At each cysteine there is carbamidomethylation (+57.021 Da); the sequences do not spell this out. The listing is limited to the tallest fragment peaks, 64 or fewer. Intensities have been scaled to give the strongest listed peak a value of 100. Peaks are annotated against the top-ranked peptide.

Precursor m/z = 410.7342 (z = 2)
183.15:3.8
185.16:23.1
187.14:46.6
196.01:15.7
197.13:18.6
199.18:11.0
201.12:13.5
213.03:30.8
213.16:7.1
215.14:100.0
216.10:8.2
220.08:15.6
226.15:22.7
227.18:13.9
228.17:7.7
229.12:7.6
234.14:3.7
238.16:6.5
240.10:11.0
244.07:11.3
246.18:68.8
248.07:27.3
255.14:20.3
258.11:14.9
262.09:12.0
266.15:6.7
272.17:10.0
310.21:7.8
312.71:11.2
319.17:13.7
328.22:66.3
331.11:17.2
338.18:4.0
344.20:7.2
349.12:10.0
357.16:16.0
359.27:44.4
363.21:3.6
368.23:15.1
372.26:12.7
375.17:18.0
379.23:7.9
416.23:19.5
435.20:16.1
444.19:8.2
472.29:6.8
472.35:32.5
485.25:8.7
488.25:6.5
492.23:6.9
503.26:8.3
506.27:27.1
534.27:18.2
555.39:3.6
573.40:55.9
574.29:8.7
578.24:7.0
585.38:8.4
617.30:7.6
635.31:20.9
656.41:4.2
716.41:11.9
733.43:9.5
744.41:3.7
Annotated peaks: 246.18 [y2+ +VK], 359.27 [y3+ +L], 472.35 [y4+ +L], 573.40 [y5+ +T], 733.43 [y6+ +C], 248.07 [b2+ +SC], 349.12 [b3+ +T], 228.17 [y2-H2O+], 555.39 [y5-H2O+], 716.41 [y6-NH3+], 331.11 [b3-H2O+], 444.19 [b4-H2O+], 220.08 [a2+], 310.21 [internal-TLL-H2O], 328.22 [internal-TLL], 357.16 [internal-CTL-H2O], 375.17 [internal-CTL], 488.25 [internal-CTLL]
Peptide call: SCTLLVK (0.99)
Molecular formula: C35H65N9O11S
Monoisotopic mass: 819.4524 Da
Bonds covered: 5 of 6
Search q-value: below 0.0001
Organism: Leishmania mexicana

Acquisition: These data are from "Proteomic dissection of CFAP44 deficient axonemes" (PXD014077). Taxon: Leishmania mexicana MHOM/GT/2001/U1103. The sample: strain: MHOM/GT/2001/U1103 Cas9 T7; material: flagellar skeletons (axonemes) of promastigotes; genotype: parental (Cas9 T7); extract: detergent- and salt-insoluble flagellar skeleton fraction. The digesting enzyme was trypsin. Data were collected with HCD fragmentation on Q Exactive.